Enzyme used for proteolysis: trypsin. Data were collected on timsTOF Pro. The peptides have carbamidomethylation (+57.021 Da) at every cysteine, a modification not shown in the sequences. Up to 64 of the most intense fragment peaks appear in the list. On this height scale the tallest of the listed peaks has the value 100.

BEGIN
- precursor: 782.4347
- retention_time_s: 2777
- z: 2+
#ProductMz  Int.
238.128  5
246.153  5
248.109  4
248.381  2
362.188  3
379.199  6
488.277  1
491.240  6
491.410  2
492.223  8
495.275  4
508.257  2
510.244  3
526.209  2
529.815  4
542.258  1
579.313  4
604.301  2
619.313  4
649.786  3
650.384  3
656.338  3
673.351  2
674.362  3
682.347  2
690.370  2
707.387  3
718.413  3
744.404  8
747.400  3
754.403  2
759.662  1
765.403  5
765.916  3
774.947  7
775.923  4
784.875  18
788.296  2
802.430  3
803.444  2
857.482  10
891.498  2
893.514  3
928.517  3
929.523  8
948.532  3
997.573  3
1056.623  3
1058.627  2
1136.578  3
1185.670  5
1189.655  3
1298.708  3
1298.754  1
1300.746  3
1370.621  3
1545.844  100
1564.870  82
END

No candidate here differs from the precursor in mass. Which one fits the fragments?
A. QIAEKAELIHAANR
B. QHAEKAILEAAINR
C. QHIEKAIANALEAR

Answer: C

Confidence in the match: 99%
Matched peaks: {"246.153": "y2", "488.277": "y4", "673.351": "y6", "744.404": "y7", "857.482": "y8", "928.517": "y9", "1056.623": "y10", "1185.670": "y11", "1298.754": "y12", "718.413": "y13²⁺", "508.257": "b4", "707.387": "b6", "891.498": "b8", "1189.655": "b11", "656.338": "y6-NH3", "248.109": "b2-H2O", "362.188": "b3-NH3", "619.313": "b5-NH3", "690.370": "b6-NH3", "803.444": "b7-NH3", "238.128": "a2"}